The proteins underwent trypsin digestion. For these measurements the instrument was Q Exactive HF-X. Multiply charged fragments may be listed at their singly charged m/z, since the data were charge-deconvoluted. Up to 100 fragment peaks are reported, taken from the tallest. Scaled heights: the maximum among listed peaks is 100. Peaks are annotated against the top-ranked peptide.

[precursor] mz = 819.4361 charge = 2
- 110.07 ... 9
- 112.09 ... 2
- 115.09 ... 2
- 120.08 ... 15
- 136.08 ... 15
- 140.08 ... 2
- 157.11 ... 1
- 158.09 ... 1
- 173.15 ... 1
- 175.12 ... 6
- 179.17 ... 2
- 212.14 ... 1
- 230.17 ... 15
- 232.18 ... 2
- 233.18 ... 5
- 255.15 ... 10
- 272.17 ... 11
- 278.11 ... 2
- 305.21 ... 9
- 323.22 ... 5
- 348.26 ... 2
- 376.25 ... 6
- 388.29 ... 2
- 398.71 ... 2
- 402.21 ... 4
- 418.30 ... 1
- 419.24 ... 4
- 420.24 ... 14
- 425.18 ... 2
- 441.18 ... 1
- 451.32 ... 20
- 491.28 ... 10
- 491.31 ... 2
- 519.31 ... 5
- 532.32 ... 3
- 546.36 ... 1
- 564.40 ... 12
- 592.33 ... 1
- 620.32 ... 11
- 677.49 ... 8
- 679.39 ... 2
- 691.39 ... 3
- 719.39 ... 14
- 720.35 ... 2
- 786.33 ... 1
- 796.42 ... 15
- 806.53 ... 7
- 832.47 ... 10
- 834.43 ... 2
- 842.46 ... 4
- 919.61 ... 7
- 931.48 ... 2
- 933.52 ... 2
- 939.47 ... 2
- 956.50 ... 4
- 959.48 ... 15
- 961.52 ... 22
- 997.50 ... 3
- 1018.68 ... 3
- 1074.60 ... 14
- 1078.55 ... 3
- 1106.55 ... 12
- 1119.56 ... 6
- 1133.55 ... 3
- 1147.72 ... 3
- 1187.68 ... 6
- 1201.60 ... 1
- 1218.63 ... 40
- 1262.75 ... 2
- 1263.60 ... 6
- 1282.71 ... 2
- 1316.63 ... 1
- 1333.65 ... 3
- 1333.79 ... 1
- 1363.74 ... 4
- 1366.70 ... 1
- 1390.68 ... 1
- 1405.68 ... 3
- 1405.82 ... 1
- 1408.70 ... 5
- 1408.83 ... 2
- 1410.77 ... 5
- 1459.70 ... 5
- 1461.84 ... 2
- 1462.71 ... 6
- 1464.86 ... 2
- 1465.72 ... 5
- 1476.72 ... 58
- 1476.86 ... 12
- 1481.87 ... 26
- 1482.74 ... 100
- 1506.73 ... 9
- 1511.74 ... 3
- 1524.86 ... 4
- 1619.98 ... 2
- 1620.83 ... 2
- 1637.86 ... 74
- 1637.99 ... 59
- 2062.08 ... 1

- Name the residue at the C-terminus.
  It is arginine (R).

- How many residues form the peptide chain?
  10 residues long.

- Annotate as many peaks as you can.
  - y1 +R, 175.12
- y2 +P, 272.17
- y3 +F, 419.24
- y4 +I, 532.32
- y5 +F, 679.39
- y6 +Y, 842.46
- y7 +N, 956.50
- y8 +Y, 1119.56
- y9 +V, 1218.63
- b1 +(tmtpro)-D, 420.24
- b2 +V, 519.31
- b4 +YN, 796.42
- b5 +Y, 959.48
- b6 +F, 1106.55
- b8 +IF, 1366.70
- y1-H2O, 157.11
- y1-NH3, 158.09
- y2-NH3, 255.15
- y3-NH3, 402.21
- y7-NH3, 939.47
- a2, 491.31
- a5, 931.48
- a6, 1078.55
- p, 1637.86
- int(NYF), 425.18
- int(YNY), 441.18
- immonium R-NH3, 112.09
- immonium F, 120.08
- immonium Y, 136.08
- intact tag, 305.21

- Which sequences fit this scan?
  (tmtpro)-DVYNYFIFPR
Confidence in the match: 99%

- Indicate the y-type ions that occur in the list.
  y1, y2, y3, y4, y5, y6, y7, y8 and y9.